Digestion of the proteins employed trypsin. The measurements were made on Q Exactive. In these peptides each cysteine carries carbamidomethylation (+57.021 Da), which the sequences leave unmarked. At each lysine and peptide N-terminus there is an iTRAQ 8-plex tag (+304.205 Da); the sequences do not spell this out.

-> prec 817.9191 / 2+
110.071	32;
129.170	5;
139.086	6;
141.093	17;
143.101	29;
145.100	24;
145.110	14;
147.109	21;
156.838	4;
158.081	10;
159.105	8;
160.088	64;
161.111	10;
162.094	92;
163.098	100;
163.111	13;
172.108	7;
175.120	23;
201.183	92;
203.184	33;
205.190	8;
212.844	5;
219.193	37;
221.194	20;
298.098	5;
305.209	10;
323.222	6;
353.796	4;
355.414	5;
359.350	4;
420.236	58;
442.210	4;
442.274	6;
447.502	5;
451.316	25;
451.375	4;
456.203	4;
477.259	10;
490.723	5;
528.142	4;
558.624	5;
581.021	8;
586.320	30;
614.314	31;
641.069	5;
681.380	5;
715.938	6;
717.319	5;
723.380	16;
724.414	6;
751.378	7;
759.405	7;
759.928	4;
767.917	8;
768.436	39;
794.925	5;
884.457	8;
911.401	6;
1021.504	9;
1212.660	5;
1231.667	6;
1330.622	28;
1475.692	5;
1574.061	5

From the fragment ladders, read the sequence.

Precursor: m/z 817.9191; charge: 2+; neutral mass: 1633.824 Da.

The y series is read from the C-terminus and starts from water plus a proton (19.018):
y1 451.316: +432.298 = K(+304.21)
y3 724.414: +273.098 = possibly C(+57.02) + L/I, or S + W (order not shown)
y4 884.457: +160.043 = C(+57.02)
y5 1021.504: +137.047 = H
The whole peptide (MH+) lies 613.33 above the last y ion, matching a gap of unknown composition

Reading the b ions from the N-terminus, with a proton (1.007) as the start:
b1 420.236: +419.229 = D with the terminal +304.21
b2 477.259: +57.023 = G
b3 614.314: +137.055 = H
b4 751.378: +137.064 = H
b5 911.401: +160.023 = C(+57.02)
Subtracting water and the last b ion from MH+: 705.42 = a gap of unknown composition

Result: DGHHC<gap 273.098>K, incomplete where a mass is shown.

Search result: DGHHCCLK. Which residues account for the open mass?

273.098 = C[Carbamidomethyl]L (calculated 273.115)
Its calculated mass is 1633.828 Da, and the precursor gives 1633.824.

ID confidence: 98%
Interpreted peaks:
451.316 → y1
724.414 → y3
884.457 → y4
1021.504 → y5
420.236 → b1
477.259 → b2
614.314 → b3
751.378 → b4
911.401 → b5
456.203 → b5++
586.320 → a3
723.380 → a4
110.071 → imm. H
305.209 → intact tag